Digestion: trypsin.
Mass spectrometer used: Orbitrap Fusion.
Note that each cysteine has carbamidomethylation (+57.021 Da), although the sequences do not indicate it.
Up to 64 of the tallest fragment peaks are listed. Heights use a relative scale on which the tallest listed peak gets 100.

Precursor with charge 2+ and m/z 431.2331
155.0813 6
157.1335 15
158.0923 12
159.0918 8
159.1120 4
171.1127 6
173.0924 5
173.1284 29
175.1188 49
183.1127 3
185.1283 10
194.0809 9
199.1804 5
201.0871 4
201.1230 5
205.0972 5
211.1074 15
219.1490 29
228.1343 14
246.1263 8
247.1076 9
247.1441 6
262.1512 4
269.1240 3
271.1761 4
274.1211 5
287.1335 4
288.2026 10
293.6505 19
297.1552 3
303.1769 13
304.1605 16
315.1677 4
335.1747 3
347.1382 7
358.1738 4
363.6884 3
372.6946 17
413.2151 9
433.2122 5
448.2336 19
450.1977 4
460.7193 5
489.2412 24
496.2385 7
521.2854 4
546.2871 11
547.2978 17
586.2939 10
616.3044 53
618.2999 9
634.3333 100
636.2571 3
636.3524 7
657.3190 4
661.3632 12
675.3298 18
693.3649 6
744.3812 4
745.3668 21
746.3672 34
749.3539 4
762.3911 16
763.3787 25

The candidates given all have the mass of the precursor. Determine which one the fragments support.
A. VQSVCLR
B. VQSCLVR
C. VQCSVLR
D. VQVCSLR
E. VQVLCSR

A
b and y ions that find a matching peak: 8 for A, 6 for B, 5 for C, 5 for D and 5 for E.

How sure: 0.99
Peaks accounted for: 175.1188 [y1] | 288.2026 [y2] | 448.2336 [y3] | 547.2978 [y4] | 634.3333 [y5] | 762.3911 [y6] | 228.1343 [b2] | 315.1677 [b3] | 158.0923 [y1-NH3] | 271.1761 [y2-NH3] | 744.3812 [y6-H2O] | 745.3668 [y6-NH3] | 372.6946 [y6-H2O++] | 211.1074 [b2-NH3] | 297.1552 [b3-H2O] | 347.1382 [internal-SVC]